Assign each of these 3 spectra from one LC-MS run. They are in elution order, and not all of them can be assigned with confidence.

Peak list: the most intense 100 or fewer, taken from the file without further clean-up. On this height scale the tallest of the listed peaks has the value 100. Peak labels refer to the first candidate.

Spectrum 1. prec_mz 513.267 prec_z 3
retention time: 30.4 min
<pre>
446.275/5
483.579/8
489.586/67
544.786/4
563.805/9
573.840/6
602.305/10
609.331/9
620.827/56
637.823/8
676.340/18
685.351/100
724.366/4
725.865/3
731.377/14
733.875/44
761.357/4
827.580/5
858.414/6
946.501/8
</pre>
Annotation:
446.28,y4
609.33,y5 +Y
724.37,y6 +D
563.81,y9++ +FRV
620.83,y10++ +N
685.35,y11++ +E
733.88,y12++ +P
489.59,y12+++
676.34,y11-H2O++
Shortlist:
- APENFRVDYAISR: near certain
Elemental formula: C68H104N20O21
Residues whose order the peaks leave open: F5-V7, A10-R13

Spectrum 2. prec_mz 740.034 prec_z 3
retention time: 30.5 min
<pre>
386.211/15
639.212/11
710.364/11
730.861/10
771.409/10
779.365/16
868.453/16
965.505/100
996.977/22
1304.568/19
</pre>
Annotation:
771.41,y7
386.21,y7++
868.45,y8 +P
965.51,y9 +P
Shortlist:
- LIM[Oxidation]DNYDIMKPPPNPNTTK: long shot
- LIMDNYDIM[Oxidation]KPPPNPNTTK: long shot
Localization is not certain.

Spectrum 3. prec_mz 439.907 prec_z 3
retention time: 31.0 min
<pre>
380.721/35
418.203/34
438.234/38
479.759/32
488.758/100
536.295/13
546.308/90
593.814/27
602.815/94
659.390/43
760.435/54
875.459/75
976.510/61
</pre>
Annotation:
418.20,y4
546.31,y5 +K
659.39,y6 +I
760.44,y7 +T
380.72,y7++
875.46,y8 +D
438.23,y8++
976.51,y9 +T
488.76,y9++
602.82,y11++ +DL
479.76,y9-H2O++
536.30,y10-H2O++
593.81,y11-H2O++
Shortlist:
- LDLTDTIKDGAR: near certain
Elemental formula: C55H96N16O21
Residues whose order the peaks leave open: D2-L3, D9-R12

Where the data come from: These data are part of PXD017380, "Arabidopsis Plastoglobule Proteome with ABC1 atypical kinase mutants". Origin (species): Arabidopsis thaliana. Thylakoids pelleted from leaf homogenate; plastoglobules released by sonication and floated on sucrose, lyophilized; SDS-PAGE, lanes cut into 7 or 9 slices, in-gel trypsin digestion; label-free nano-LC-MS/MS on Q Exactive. Conditions of this sample: strain: Col-0; time: 2.5 weeks growth; medium: soil, 16 hour photoperiod. Digestion of the proteins employed trypsin. Spectra were acquired on Q Exactive.